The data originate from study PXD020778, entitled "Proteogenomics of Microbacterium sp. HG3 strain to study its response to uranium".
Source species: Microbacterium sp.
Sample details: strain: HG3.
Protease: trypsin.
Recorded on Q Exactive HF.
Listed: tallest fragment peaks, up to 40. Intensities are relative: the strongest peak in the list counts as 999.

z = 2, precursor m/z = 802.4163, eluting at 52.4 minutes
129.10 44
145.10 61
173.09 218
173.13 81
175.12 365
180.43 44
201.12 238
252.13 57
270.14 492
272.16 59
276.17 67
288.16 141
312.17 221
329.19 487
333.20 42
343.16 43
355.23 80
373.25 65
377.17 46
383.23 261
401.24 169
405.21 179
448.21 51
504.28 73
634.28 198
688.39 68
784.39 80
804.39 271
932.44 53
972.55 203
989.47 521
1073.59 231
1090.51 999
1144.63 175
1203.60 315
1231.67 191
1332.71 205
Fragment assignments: y1 (175.12), y3 (377.17), y4 (448.21), y6 (634.28), y8 (804.39), y9 (932.44), y10 (989.47), y11 (1090.51), y12 (1203.60), b2 (201.12), b3 (288.16), b4 (401.24), b3-H2O (270.14), b4-H2O (383.23), a2 (173.13), a4 (373.25), internal ITG (272.16)
Proposed sequence: LSSLITGQGIGEASDR (confident)
Modified residues: none; Molecular formula: C66H114N20O26; Calculated mass: 1602.8213 Da; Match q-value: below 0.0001; Precursor neutral mass: 1602.818 Da